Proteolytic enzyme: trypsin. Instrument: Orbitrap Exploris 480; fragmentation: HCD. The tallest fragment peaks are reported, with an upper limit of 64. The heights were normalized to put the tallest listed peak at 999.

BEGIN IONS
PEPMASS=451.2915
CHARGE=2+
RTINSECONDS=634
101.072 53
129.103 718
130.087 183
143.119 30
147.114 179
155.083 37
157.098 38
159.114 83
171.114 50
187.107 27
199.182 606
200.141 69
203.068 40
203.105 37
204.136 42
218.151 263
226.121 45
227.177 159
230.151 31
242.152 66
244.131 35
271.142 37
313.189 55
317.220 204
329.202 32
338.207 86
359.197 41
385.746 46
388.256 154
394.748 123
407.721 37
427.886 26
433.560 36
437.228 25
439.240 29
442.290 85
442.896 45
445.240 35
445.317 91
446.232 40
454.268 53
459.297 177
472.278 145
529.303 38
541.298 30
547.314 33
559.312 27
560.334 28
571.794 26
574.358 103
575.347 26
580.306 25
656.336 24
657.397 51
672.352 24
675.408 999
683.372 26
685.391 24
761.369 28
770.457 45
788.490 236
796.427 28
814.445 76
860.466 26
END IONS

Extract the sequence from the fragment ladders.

The neutral mass of the precursor (m/z 451.2915, 2+) is 900.568 Da.

y series | from C-terminus | start H2O + H+ (19.018):
y1 147.114: +128.096 = K
y2 204.136: +57.022 = G
y3 317.220: +113.084 = L/I
y4 445.317: +128.097 = K
y5 574.358: +129.041 = E
y6 675.408: +101.050 = T
y7 788.490: +113.082 = L/I
What is left from the last y ion to MH+: 113.09 = L/I

The peptide in the match is LLTEKLGK, at 900.564 Da by calculation. These steps cannot tell L from I.

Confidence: 99%
Assigned peaks:
* 129.103 = y1-H2O+
* 130.087 = y1-NH3+
* 143.119 = int. LG-CO
* 147.114 = y1+
* 171.114 = int. LG
* 187.107 = y2-NH3+
* 199.182 = a2+
* 204.136 = y2+
* 227.177 = b2+
* 317.220 = y3+
* 329.202 = y6-H2O++
* 338.207 = y6++
* 359.197 = int. TEK
* 385.746 = y7-H2O++
* 394.748 = y7++
* 442.290 = parent-H2O++
* 445.317 = y4+
* 472.278 = int. LTEK
* 574.358 = y5+
* 657.397 = y6-H2O+
* 675.408 = y6+
* 788.490 = y7+